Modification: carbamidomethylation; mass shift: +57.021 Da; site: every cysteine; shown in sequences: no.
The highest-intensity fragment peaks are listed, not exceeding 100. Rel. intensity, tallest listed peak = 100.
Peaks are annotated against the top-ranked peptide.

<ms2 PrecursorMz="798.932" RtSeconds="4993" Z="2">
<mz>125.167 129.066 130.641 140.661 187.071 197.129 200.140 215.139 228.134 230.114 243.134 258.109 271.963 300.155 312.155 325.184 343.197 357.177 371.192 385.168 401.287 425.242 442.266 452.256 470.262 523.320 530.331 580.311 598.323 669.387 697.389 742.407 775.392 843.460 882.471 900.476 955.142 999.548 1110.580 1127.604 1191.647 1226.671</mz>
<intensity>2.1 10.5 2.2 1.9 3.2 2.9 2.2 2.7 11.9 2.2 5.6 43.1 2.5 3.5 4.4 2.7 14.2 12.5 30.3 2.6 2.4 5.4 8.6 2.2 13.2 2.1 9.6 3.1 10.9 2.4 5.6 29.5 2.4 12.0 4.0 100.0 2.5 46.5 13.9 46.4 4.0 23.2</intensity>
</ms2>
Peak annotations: 401.29: y3; 530.33: y4; 742.41: y6; 843.46: y7; 900.48: y8; 999.55: y9; 1127.60: y10; 1226.67: y11; 129.07: b2; 258.11: b3; 371.19: b4; 470.26: b5; 598.32: b6; 697.39: b7; 882.47: y8-H2O; 1110.58: y10-NH3; 452.26: b5-H2O; 580.31: b6-H2O; 230.11: a3; 343.20: a4; 442.27: a5; 187.07: GE internal; 200.14: VQ-CO internal; 215.14: EI-CO internal; 228.13: VQ internal; 243.13: EI internal; 300.16: GEI internal
Best hit: AGEIVQVGTPDEILR (prob. 99%)
Intensity explained: 90%; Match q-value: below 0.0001; Protein: Glycine betaine/carnitine/choline transport ATP-binding protein OpuCA (opuCA, O34992); Residues: 211-225; Protein's organism: Bacillus subtilis; Neutral mass: 1595.849 Da; Residues the ladder does not order: A1-G2, P10-D11, I13-R15

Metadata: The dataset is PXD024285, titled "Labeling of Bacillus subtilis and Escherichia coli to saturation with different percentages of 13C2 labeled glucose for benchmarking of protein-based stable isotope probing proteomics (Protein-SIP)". The study covers Escherichia coli and Bacillus subtilis subsp. subtilis 6051-HGW. Benchmark for protein-based stable isotope probing: Escherichia coli and Bacillus subtilis pure cultures were grown to saturation labeling with glucose in which 0 to 10% was replaced by single-carbon labeled 13C2 glucose (eight levels, triplicate cultures). Proteomes were measured to test algorithms estimating 13C content of peptides. Recorded for this sample: strain: ATCC 6051; material: cells; medium: Bacillus minimal medium with glucose; treatment: glucose-2-13C labeling; dose: 0% 13C2 glucose (natural abundance). The proteins underwent trypsin digestion. Instrument: Q Exactive Plus; fragmentation: HCD.